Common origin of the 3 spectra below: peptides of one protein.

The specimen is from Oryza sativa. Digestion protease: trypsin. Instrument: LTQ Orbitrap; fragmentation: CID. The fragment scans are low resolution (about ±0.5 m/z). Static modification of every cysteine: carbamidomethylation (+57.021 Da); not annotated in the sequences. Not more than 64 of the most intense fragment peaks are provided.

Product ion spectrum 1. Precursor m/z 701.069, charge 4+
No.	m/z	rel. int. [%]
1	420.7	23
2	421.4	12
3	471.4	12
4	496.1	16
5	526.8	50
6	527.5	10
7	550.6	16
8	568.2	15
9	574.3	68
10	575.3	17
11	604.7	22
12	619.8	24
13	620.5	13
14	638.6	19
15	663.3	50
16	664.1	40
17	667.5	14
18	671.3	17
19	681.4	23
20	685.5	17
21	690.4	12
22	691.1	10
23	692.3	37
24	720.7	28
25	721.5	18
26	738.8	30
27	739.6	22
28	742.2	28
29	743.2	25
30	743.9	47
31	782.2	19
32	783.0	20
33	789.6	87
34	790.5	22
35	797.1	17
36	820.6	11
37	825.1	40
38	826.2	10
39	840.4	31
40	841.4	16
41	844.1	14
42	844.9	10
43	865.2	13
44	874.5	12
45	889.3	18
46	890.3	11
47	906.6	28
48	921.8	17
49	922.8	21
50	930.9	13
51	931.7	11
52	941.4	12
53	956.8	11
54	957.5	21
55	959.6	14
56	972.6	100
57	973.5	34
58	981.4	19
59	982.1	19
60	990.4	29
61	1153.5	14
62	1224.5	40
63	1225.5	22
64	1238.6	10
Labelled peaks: y5 = 574.3, y7 +HE = 840.4, y8 +T = 941.4, y8 2+ = 471.4, y11 +PSL = 1238.6, y12 2+ +S = 663.3, y13 2+ +D = 720.7, y14 2+ +H = 789.6, y14 3+ = 526.8, y15 2+ +A = 825.1, y16 2+ +Y = 906.6, y17 2+ +T = 956.8, y17 3+ = 638.6, b5 = 671.3, b6 +A = 742.2, b7 +F = 889.3, b8 +T = 990.4, b9 +Y = 1153.5, b10 +A = 1224.5, b12 2+ +HD = 738.8, b15 2+ +SPS = 874.5, b16 2+ +L = 930.9, b17 2+ +T = 981.4, b17-H2O 2+ = 972.6, y5 13C = 575.3, y7 13C = 841.4, b7 13C = 890.3, b10 13C = 1225.5
Matches:
  RECPQAFTYAHDSPSLTHECAAPR, 99%

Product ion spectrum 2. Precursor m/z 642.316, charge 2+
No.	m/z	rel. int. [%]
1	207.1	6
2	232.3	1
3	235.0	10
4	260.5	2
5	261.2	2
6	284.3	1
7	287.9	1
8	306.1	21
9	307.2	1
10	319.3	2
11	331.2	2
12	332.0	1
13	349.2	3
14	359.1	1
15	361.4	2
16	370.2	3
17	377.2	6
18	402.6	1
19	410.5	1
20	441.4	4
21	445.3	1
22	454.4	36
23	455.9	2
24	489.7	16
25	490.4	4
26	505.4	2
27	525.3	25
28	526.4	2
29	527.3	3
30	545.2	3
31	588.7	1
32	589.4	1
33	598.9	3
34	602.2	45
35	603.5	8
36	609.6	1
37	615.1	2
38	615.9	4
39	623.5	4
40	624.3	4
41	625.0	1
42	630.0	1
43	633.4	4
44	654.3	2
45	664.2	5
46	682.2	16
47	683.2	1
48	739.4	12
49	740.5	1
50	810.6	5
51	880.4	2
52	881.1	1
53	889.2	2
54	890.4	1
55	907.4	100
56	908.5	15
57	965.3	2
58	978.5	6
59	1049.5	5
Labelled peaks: y4 = 505.4, y5 +P = 602.2, y6 +H = 739.4, y6 2+ = 370.2, y8 +PA = 907.4, y8 2+ = 454.4, y9 +A = 978.5, y9 2+ = 489.7, y10 +A = 1049.5, y10 2+ = 525.3, y11 2+ +F = 598.9, b2 +SF = 235.0, b3 +A = 306.1, b4 +A = 377.2, b6 +PA = 545.2, b7 +H = 682.2, b9 +PW = 965.3, b6-H2O = 527.3, a2 = 207.1, a4 = 349.2, parent-H2O 2+ = 633.4, b7 13C = 683.2, y6 13C = 740.5, y8 13C = 908.5
Matches:
  SFAAPAHPWSGR, 99%

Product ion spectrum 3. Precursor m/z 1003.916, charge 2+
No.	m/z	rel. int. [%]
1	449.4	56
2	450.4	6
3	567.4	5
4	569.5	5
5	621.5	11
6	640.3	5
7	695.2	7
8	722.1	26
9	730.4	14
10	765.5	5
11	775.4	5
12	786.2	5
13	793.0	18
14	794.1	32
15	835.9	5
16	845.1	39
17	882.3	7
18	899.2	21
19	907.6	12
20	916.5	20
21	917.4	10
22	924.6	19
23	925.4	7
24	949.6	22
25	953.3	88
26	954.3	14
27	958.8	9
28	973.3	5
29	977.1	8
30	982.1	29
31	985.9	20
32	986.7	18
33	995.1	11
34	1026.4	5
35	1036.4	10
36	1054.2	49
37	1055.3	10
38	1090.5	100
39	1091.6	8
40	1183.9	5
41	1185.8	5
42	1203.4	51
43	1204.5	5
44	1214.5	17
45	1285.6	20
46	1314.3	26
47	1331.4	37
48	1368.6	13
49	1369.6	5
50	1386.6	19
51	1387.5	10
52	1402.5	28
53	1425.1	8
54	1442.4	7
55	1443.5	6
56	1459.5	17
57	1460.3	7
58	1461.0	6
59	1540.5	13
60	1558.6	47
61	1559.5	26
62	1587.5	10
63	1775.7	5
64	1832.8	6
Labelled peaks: y4 = 449.4, y7 +TGD = 722.1, y8 +A = 793.0, y9 +C = 953.3, y10 +H = 1090.5, y11 +L = 1203.4, y12 +Q = 1331.4, y13 +A = 1402.5, y14 +G = 1459.5, y14 2+ = 730.4, y16 +GA = 1587.5, y16 2+ = 794.1, y17 2+ +T = 845.1, b11 = 1054.2, b12 +C = 1214.5, b13 +A = 1285.6, b14 +T = 1386.6, b16 +GD = 1558.6, b18 +CG = 1775.7, b19 +G = 1832.8, y8-H2O = 775.4, y14-NH3 = 1442.4, y17-H2O 2+ = 835.9, b9-H2O = 786.2, b10-H2O = 899.2, b11-H2O = 1036.4, b14-H2O = 1368.6, b16-H2O = 1540.5, a11 = 1026.4, parent-H2O 2+ = 995.1, y4 13C = 450.4, y9 13C = 954.3, b11 13C = 1055.3, y10 13C = 1091.6, y11 13C = 1204.5, b14 13C = 1387.5, y14 13C = 1460.3, b16 13C = 1559.5
Matches:
  TGCTGAGAQLHCATGDCGGR, 99%

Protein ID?
Os01g0839900 protein (Os01g0839900, A0A8J8Y991).

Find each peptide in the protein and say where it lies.
SFAAPAHPWSGR (66-77), TGCTGAGAQLHCATGDCGGR (82-101), RECPQAFTYAHDSPSLTHECAAPR (216-239).

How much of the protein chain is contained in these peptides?
A total of 56 of 247 residues (23%).